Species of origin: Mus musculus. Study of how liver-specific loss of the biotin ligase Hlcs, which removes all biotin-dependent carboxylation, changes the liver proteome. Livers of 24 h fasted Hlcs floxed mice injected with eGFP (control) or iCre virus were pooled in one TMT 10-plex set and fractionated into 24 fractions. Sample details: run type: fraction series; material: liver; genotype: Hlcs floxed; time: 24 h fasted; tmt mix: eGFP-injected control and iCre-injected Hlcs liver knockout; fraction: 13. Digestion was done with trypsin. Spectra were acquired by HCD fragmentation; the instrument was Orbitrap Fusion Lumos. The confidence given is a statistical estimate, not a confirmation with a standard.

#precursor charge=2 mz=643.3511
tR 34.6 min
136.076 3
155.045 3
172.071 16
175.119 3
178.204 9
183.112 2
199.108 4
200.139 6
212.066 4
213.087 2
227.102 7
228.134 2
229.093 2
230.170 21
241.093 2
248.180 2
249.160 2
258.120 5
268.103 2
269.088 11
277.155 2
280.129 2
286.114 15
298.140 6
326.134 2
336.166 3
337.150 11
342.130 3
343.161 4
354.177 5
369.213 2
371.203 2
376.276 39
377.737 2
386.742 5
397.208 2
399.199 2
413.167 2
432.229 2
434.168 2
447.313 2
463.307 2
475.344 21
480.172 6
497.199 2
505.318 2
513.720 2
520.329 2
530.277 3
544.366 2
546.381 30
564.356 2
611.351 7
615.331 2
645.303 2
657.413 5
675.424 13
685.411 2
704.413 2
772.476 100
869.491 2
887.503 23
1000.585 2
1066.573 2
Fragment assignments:
376.276,y1
475.344,y2
546.381,y3
675.424,y4
772.476,y5
386.742,y5^2
887.503,y6
1000.585,y7
172.071,b2
286.114,b3
399.199,b4
657.413,y4-18
377.737,y5-18^2
869.491,y6-18
155.045,b2-17
268.103,b3-18
269.088,b3-17
497.199,b5-17
258.120,a3
371.203,a4
199.108,internal-PE-28
200.139,internal-NI-28
213.087,internal-DP
227.102,internal-PE
228.134,internal-NI
229.093,internal-NN
280.129,internal-PEA-18
298.140,internal-PEA
342.130,internal-DPE
343.161,internal-NID
397.208,internal-PEAV
413.167,internal-DPEA
230.170,cleaved tag
Potential peptides:
  GNNIDPEAVK(tmt) (prob. 0.99)
Modifications: a TMT 6/10/11-plex tag on K10
Molecular formula: C52[13C]4H93N14[15N]O19
Calculated monoisotopic mass: 1284.6877 Da
Precursor error: -0.0 ppm
Explained intensity: 80%
Protein match: Hepatocyte growth factor receptor (Met, P16056)
Taxon: Mus musculus